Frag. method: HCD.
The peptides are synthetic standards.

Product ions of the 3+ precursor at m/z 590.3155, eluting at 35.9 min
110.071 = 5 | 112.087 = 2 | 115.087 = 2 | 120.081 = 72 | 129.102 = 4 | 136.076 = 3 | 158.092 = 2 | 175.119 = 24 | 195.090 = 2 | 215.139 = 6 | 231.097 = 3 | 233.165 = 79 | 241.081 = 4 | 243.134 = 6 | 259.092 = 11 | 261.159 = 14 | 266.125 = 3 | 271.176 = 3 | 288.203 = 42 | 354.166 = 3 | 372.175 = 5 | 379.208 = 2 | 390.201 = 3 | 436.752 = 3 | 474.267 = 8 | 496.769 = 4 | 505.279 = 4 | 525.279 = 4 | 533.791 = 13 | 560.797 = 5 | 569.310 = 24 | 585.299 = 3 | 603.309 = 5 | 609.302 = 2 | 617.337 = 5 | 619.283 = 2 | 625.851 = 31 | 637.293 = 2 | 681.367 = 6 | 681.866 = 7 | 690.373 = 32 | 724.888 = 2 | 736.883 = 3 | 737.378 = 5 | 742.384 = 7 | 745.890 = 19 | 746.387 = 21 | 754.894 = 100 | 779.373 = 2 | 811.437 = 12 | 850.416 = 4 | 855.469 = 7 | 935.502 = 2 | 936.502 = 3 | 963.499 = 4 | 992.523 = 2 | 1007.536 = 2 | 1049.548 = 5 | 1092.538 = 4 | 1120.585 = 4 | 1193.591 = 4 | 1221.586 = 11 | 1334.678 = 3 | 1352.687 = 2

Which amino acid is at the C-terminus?
Arginine [R].

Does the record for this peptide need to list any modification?
No, none.

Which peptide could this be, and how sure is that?
FIEELAGHIREGEIR (0.99)

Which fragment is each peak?
| m/z | ion |
|---|---|
| 175.12 | y1 |
| 288.20 | y2 |
| 474.27 | y4 |
| 603.31 | y5 |
| 436.75 | y7^2 |
| 505.28 | y8^2 |
| 533.79 | y9^2 |
| 569.31 | y10^2 |
| 625.85 | y11^2 |
| 690.37 | y12^2 |
| 754.89 | y13^2 |
| 811.44 | y14^2 |
| 261.16 | b2 |
| 390.20 | b3 |
| 1352.69 | b12 |
| 158.09 | y1-17 |
| 271.18 | y2-17 |
| 585.30 | y5-18 |
| 855.47 | y7-17 |
| 1049.55 | y9-17 |
| 525.28 | y9-17^2 |
| 1120.59 | y10-17 |
| 560.80 | y10-17^2 |
| 617.34 | y11-17^2 |
| 681.37 | y12-18^2 |
| 681.87 | y12-17^2 |
| 745.89 | y13-18^2 |
| 746.39 | y13-17^2 |
| 992.52 | b9-18 |
| 1334.68 | b12-18 |
| 233.17 | a2 |
| 215.14 | internal-IE-28 |
| 231.10 | internal-EE-28 |
| 241.08 | internal-EE-18 |
| 243.13 | internal-IE |
| 259.09 | internal-EE |
| 266.13 | internal-AGH |
| 354.17 | internal-IEE-18 |
| 372.18 | internal-IEE |
| 379.21 | internal-LAGH |
| 110.07 | H immonium |
| 112.09 | R-17 immonium |
| 120.08 | F immonium |

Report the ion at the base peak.
At m/z 754.894 the ion is y13^2, which denotes the last 13 residues (EELAGHIREGEIR), charge 2+.